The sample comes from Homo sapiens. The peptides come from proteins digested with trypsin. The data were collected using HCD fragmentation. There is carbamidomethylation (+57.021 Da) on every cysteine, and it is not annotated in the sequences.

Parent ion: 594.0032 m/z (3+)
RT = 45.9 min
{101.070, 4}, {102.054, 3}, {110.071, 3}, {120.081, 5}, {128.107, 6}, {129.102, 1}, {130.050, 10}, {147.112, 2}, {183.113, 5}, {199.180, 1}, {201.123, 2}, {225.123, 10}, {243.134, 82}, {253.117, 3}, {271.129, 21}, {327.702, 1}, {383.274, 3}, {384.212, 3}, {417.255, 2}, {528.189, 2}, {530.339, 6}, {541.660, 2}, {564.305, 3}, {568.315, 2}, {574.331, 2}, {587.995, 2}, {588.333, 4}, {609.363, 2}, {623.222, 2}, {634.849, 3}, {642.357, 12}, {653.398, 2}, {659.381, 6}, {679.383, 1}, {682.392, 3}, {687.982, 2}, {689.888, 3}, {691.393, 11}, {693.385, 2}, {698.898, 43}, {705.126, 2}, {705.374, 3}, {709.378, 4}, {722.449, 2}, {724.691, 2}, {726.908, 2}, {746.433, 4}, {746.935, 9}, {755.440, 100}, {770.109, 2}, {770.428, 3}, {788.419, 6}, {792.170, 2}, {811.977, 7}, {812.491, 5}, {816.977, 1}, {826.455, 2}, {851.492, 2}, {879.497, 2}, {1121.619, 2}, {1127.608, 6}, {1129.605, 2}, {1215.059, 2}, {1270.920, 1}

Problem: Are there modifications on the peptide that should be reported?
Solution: Yes, namely acetylation on the N-terminus.

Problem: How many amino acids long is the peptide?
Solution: The peptide is 14 residues long.

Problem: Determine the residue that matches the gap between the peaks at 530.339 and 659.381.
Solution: The interval measures 129.042 and matches glutamate (E), residue mass 129.043.

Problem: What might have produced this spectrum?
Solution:
1. [+42.0106]-DILLRPELEELRNK - 0.99

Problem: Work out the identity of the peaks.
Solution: [(755.440, "y12++"), (243.134, "a2+"), (698.898, "y11++"), (271.129, "b2+"), (642.357, "y10++"), (130.050, "a1+"), (746.935, "y12-NH3++"), (811.977, "y13++"), (659.381, "y5+"), (530.339, "y4+"), (1127.608, "y9+"), (788.419, "y6+"), (746.433, "y12-H2O++"), (588.333, "precursor-NH3+++"), (102.054, "Imm-E"), (564.305, "y9++"), (384.212, "b3+"), (689.888, "y11-H2O++"), (383.274, "internal LLR"), (253.117, "b2-H2O+"), (147.112, "y1+"), (417.255, "y3+"), (879.497, "b7+"), (851.492, "a7+"), (541.660, "y13+++"), (1121.619, "b9+"), (587.995, "precursor-H2O+++"), (653.398, "b5+"), (129.102, "y1-H2O+")]